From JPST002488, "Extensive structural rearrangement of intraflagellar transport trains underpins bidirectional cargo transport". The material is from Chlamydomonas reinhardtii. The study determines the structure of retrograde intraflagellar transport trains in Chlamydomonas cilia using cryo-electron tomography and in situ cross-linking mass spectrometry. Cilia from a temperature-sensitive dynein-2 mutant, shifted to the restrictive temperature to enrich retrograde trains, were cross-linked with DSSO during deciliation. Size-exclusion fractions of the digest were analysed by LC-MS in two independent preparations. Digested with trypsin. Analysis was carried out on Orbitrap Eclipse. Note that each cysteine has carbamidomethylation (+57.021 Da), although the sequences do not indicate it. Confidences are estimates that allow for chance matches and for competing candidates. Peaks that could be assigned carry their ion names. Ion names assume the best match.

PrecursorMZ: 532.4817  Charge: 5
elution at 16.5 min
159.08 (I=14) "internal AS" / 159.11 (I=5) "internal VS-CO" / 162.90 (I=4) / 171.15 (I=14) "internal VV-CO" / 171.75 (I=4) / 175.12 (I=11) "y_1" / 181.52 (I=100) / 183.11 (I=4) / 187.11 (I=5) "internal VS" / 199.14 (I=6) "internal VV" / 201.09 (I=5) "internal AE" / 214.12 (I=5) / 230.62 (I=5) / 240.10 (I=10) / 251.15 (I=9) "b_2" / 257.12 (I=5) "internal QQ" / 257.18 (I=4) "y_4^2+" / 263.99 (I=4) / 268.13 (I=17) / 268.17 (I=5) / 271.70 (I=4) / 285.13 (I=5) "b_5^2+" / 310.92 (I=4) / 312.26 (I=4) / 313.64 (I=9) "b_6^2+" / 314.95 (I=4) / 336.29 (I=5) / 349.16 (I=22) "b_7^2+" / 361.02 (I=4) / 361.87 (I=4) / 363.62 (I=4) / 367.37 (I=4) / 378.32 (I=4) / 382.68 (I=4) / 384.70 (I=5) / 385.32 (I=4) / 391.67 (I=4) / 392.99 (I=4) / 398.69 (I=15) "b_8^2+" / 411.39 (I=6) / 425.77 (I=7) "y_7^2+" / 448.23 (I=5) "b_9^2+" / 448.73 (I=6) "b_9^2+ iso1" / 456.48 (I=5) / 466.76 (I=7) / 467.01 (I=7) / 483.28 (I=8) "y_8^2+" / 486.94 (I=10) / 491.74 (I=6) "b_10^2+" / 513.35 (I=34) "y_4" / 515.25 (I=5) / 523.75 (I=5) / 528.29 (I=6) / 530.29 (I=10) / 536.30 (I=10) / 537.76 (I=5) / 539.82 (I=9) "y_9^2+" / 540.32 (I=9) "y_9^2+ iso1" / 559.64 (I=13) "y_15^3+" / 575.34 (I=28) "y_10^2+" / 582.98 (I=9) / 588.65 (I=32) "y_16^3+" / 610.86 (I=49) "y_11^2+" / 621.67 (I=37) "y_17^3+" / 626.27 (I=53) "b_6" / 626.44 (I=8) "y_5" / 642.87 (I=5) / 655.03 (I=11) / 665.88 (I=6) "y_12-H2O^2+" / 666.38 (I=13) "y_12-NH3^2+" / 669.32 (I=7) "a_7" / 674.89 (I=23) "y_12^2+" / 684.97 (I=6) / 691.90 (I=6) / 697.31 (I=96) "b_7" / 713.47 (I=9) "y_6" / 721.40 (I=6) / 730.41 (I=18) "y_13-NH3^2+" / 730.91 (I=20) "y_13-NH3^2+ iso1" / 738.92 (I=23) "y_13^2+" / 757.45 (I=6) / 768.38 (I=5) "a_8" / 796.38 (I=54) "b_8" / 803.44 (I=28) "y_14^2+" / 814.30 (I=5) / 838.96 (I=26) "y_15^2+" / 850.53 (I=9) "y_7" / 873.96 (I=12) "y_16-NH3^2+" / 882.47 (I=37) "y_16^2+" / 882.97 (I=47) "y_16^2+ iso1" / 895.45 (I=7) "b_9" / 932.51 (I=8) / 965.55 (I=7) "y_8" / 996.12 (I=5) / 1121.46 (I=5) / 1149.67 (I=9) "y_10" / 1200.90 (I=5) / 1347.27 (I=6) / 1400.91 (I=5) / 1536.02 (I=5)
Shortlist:
#1 HLASCGAVVSAEQQAALDHSIPIKR (prob. 0.99)
Chemical formula: C113H188N36O36S | Monoisotopic mass: 2657.3708 Da | Backbone bonds with an ion: 19 of 24 | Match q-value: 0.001 | From protein: Radial spoke head protein 9 homolog (RSP9, Q27YU5) | Organism: Chlamydomonas reinhardtii | Precursor neutral mass: 2657.372 Da